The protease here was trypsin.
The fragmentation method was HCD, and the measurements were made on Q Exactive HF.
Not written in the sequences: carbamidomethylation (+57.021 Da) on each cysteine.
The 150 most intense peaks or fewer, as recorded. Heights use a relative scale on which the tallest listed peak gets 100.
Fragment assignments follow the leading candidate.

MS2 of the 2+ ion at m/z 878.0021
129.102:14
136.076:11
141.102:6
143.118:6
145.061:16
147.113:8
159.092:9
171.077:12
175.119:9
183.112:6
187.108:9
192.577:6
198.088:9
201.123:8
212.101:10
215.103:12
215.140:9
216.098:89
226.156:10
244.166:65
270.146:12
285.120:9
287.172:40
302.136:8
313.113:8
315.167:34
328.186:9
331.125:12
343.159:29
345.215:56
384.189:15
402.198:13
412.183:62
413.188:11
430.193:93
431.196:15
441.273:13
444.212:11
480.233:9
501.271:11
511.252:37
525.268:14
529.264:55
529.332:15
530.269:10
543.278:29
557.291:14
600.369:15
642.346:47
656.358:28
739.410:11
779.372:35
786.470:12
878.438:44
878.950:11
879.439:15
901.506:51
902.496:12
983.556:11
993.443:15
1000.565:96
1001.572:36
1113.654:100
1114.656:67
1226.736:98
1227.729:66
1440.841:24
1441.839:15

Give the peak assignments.
147.113: y1 +K
244.166: y2 +P
345.215: y3 +T
529.332: y5 +AL
600.369: y6 +A
786.470: y8 +SV
901.506: y9 +D
1000.565: y10 +V
1113.654: y11 +I
1226.736: y12 +I
1440.841: y14 +DV
145.061: b2 +SG
216.098: b3 +A
315.167: b4 +V
430.193: b5 +D
529.264: b6 +V
642.346: b7 +I
129.102: y1-H2O
226.156: y2-H2O
328.186: y3-NH3
441.273: y4-NH3
983.556: y10-NH3
198.088: b3-H2O
412.183: b5-H2O
511.252: b6-H2O
287.172: a4
402.198: a5
187.108: int SV
215.103: int VD
215.140: int LT
302.136: int VDS
343.159: int GAVD
413.188: b5-H2O isotope
431.196: b5 isotope
530.269: b6 isotope
1001.572: y10 isotope
1114.656: y11 isotope
1227.729: y12 isotope
1441.839: y14 isotope

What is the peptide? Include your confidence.
SGAVDVIIVDSVAALTPK
Confidence in the match: very high
Other contenders: nothing close

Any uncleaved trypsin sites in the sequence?
It has none.

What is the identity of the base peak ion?
The ion y11 gives the peak at m/z 1113.654; it corresponds to the last 11 residues (IVDSVAALTPK), charge 1+.

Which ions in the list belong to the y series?
y1, y2, y3, y5, y6, y8, y9, y10, y11, y12 and y14.